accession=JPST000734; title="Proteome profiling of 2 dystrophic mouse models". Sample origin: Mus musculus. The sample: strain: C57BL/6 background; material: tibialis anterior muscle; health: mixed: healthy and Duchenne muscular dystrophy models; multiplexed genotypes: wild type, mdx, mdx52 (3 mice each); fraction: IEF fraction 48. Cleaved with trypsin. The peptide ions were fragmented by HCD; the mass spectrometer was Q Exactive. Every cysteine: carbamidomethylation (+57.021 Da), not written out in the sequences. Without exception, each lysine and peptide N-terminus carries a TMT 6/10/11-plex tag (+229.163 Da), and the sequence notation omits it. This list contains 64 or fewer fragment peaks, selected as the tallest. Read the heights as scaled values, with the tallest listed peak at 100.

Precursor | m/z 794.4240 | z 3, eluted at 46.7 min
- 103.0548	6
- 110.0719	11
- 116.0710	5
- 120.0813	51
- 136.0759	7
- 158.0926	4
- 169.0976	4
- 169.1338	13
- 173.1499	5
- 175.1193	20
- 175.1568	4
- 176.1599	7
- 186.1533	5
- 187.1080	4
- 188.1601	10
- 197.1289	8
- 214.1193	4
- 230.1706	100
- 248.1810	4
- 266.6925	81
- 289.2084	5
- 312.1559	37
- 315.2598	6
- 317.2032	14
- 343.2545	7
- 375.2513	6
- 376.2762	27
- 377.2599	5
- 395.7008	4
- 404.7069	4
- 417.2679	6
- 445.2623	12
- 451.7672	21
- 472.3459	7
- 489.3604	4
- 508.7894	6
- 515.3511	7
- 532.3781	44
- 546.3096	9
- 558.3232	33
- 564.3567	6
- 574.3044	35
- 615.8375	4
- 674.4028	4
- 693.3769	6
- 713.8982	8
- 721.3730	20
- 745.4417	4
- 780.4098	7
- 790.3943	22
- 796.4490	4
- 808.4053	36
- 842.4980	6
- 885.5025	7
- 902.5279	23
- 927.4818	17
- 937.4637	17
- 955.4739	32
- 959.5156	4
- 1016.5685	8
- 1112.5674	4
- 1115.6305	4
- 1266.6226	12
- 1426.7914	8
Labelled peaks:
175.1193,y1 +R
532.3781,y2 +K
266.6925,y2++
902.5279,y6
451.7672,y6++
1016.5685,y7 +N
508.7894,y7++
1115.6305,y8 +V
558.3232,y8++
615.8375,y9++ +D
1426.7914,y11 +PV
713.8982,y11++
317.2032,b1 +S
445.2623,b2 +Q
574.3044,b3 +E
721.3730,b4 +F
808.4053,b5 +S
955.4739,b6 +F
1266.6226,b9 +PVD
158.0926,y1-NH3
515.3511,y2-NH3
885.5025,y6-NH3
790.3943,b5-H2O
937.4637,b6-H2O
289.2084,a1
417.2679,a2
546.3096,a3
693.3769,a4
780.4098,a5
927.4818,a6
169.0976,internal PA
169.1338,internal PV-CO
197.1289,internal PV
214.1193,internal VN
312.1559,internal PVD
120.0813,imm. F
230.1706,tag ion
Proposed peptides: {"SQEFSFPVDVNPASDKR": "secure, 99%"}
Modifications: only the fixed ones
Formula: C100[13C]8H167N25[15N]2O33
Monoisotopic mass: 2380.2429 Da
Explained intensity: 82%
Backbone bonds with an ion: 12 of 16
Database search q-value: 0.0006
Protein match: Ankyrin repeat and KH domain containing 1 (Ankhd1, E9PUR0)
Protein positions: 1612-1628